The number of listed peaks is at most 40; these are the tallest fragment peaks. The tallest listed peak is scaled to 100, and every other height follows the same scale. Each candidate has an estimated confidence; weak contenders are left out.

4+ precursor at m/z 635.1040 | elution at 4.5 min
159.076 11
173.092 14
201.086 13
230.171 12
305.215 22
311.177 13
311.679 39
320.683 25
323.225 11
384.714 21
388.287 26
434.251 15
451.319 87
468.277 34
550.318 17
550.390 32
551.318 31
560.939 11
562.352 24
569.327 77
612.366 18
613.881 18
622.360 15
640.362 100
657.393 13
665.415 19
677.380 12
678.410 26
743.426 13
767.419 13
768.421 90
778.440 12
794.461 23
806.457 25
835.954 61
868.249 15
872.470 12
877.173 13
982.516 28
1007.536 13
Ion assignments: 173.092 (internal TA), 201.086 (internal AE), 305.215 (intact tag), 451.319 (y1), 468.277 (b1), 550.390 (y2), 551.318 (b2-H2O), 562.352 (internal EK(+304.21)), 569.327 (b2), 612.366 (a3), 613.881 (y5(2+)), 622.360 (b3-H2O), 640.362 (b3), 665.415 (y3), 677.380 (internal K(+304.21)ED), 678.410 (y6(2+)), 768.421 (b4), 778.440 (y8(2+)), 794.461 (y4), 835.954 (y9(2+)), 872.470 (b10(2+)), 982.516 (b6)
Leading candidate: (+304.21)-YTAQVDAEEK(+304.21)EDVK(+304.21)
Confidence: 0.99
PTMs: a TMTpro tag on the N-terminus, a TMTpro tag on K10 and a TMTpro tag on K14
Formula: C93[13C]21H184N20[15N]6O37
Calculated monoisotopic mass: 2536.3842 Da
Matched intensity: 71%
Protein's organism: Homo sapiens
Stretches of unproven order: A7-E8

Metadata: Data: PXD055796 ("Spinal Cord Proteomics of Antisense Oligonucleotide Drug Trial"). Sample species: Homo sapiens. The sample: run type: fraction series; material: spinal cord tissue; extract: high-pH reversed-phase peptide fraction; fraction: 62. Protein digestion was performed with trypsin. For these measurements the instrument was Orbitrap Astral and fragmentation was done by HCD.